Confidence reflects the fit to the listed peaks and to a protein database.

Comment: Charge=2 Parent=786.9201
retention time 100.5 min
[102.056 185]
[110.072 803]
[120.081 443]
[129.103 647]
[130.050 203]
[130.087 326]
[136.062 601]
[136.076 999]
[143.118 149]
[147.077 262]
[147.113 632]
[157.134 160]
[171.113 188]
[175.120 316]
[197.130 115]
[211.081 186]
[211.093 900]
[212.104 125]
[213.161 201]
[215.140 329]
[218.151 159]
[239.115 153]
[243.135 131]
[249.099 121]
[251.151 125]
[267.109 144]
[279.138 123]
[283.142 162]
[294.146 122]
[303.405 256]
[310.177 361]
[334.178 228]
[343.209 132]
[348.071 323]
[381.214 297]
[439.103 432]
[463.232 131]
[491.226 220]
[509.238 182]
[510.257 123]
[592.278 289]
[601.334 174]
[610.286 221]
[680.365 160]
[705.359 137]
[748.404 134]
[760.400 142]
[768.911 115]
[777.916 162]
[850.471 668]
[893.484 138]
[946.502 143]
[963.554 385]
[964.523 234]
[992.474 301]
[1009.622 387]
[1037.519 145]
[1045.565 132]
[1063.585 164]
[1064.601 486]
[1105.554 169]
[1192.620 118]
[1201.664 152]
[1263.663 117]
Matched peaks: {"y1+": 147.113, "y2+": 310.177, "y3+": 381.214, "y4+": 510.257, "y6+": 680.365, "y8+": 850.471, "y9+": 963.554, "y10+": 1064.601, "y11+": 1201.664, "y11++": 601.334, "b2+": 243.135, "b4+": 509.238, "b5+": 610.286, "b8+": 893.484, "b9+": 964.523, "b10+": 1063.585, "b11+": 1192.620, "b12+": 1263.663, "y1-H2O+": 129.103, "y1-NH3+": 130.087, "b4-H2O+": 491.226, "b5-H2O+": 592.278, "b6-H2O+": 705.359, "b9-H2O+": 946.502, "b10-H2O+": 1045.565, "a1+": 102.056, "a2+": 215.140, "parent-H2O++": 777.916, "internal IG-CO": 143.118, "internal IG": 171.113, "internal HT": 239.115, "internal EH-H2O": 249.099, "internal EH": 267.109, "Imm-H": 110.072, "Imm-Y": 136.076}
Assignment: ELEHTIGLAVEAYK, probability 0.99
Modified residues: none | Monoisotopic mass: 1571.8195 Da | Mass error: +3.9 ppm | Cleavages seen: 11 of 13 | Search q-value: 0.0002 | Protein match: aldehyde dehydrogenase (NAD(+)) (Aldh7A1, Q8SXQ1) | Protein positions: 85-98 | Cleavage: one end was not made by the enzyme | Residues the ladder does not order: E1-L2, G7-L8

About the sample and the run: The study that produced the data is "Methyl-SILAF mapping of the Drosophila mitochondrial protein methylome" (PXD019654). Organism: Drosophila melanogaster. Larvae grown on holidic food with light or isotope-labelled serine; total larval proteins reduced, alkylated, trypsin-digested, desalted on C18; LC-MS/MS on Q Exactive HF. Protease for the digest: trypsin. Fragmented using HCD.